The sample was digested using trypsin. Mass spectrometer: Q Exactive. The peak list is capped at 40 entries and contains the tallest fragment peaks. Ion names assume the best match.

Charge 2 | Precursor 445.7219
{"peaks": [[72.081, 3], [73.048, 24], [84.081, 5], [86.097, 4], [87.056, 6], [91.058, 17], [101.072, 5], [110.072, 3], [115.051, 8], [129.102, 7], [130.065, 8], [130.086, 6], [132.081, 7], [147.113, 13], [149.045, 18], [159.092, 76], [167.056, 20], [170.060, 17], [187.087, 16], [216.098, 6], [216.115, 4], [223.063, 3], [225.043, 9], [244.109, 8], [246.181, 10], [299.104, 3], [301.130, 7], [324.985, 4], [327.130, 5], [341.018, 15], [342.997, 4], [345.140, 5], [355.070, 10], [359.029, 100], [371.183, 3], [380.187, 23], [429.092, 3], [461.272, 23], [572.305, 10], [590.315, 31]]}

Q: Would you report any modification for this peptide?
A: No, none.

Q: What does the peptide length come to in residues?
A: Length: 8 residues.

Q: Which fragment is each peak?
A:
147.113  y1 +K
246.181  y2 +V
461.272  y4 +SQ
590.315  y5 +E
115.051  b2 +GG
301.130  b3 +W
129.102  y1-H2O
130.086  y1-NH3
572.305  y5-H2O
380.187  y6-NH3 2+
87.056  a2
327.130  int ESQ-H2O
345.140  int ESQ
72.081  imm. V
84.081  imm. K-NH3
101.072  imm. Q
159.092  imm. W

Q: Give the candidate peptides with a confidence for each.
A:
#1 GGWESQVK [near certain]

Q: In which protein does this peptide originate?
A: Leu/Ile/Val/Thr-binding protein putative signal peptide (FRAAL1482, Q0RQN5), residues 425 to 432.

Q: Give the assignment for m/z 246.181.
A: mz=246.181; ion=y2; description=the last 2 residues (VK), charge 1+

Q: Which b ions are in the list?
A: b2 and b3.